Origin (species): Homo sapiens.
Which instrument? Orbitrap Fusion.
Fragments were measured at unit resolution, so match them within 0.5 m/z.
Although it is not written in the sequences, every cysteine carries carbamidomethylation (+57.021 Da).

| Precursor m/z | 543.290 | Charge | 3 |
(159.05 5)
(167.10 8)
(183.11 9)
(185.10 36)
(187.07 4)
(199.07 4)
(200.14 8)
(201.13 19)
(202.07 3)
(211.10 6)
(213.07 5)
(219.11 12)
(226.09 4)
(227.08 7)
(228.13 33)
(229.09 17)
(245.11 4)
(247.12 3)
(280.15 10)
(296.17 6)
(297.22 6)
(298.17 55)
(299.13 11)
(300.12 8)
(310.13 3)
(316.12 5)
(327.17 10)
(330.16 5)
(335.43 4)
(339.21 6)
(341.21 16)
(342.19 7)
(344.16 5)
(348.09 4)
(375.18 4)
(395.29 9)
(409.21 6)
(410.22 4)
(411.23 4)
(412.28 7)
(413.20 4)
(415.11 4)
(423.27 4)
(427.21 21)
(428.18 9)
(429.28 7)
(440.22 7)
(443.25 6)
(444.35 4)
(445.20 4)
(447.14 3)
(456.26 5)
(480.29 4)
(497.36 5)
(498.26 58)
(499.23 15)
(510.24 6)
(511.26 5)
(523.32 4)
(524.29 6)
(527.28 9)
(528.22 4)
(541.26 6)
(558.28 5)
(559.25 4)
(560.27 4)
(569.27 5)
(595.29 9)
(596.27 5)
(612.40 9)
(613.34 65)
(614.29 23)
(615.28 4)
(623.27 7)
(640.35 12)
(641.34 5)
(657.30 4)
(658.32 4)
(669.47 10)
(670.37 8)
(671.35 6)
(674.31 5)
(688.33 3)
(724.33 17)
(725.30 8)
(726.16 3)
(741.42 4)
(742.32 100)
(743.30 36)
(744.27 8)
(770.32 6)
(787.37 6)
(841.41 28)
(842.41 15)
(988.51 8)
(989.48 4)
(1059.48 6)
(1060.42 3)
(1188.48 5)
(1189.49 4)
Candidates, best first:
1. LNLVEAFVEDAELR[Label:13C(6)15N(4)], probability 99%
Mods: a heavy SILAC label on R14; Share of listed intensity explained: 62%; Neutral mass: 1626.848 Da
Fragment ions:
mz,ion
185.10,y(1) +R[Label:13C(6)15N(4)]
298.17,y(2) +L
427.21,y(3) +E
498.26,y(4) +A
613.34,y(5) +D
742.32,y(6) +E
841.41,y(7) +V
988.51,y(8) +F
1059.48,y(9) +A
1188.48,y(10) +E
228.13,b(2) +LN
341.21,b(3) +L
440.22,b(4) +V
569.27,b(5) +E
640.35,b(6) +A
787.37,b(7) +F
167.10,y(1)-18
280.15,y(2)-18
409.21,y(3)-18
480.29,y(4)-18
724.33,y(6)-18
211.10,b(2)-17
423.27,b(4)-17
200.14,a(2)
612.40,a(6)
595.29,y(5)-18 or y(10)^2+
499.23,y(4) isotope
614.29,y(5) isotope
641.34,b(6) isotope
743.30,y(6) isotope
842.41,y(7) isotope
989.48,y(8) isotope
1060.42,y(9) isotope
1189.49,y(10) isotope